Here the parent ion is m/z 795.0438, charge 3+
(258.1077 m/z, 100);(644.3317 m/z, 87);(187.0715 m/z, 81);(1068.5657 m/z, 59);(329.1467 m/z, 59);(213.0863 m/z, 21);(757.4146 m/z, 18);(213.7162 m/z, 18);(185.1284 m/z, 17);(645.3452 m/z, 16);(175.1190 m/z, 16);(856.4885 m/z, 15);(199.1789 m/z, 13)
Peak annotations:
m/z 175.1190: y1+
m/z 185.1284: int(AI)
m/z 187.0715: b2+
m/z 213.0863: int(DP)
m/z 258.1077: b3+
m/z 329.1467: b4+
m/z 644.3317: y4+
m/z 757.4146: y5+
m/z 856.4885: y6+
m/z 1068.5657: y8+
Assignment: DAAAIDDADKVDDPDVLPWWR, very likely, 90%
Mods: none
Monoisotopic mass: 2382.1128 Da
Error: -1.4 ppm
Backbone bonds with an ion: 8 of 20
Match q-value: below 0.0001
Measured neutral mass: 2382.110 Da

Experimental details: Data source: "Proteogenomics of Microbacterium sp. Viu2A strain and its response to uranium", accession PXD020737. Organism: Microbacterium sp. Cleavage enzyme: trypsin. The data come from Q Exactive HF.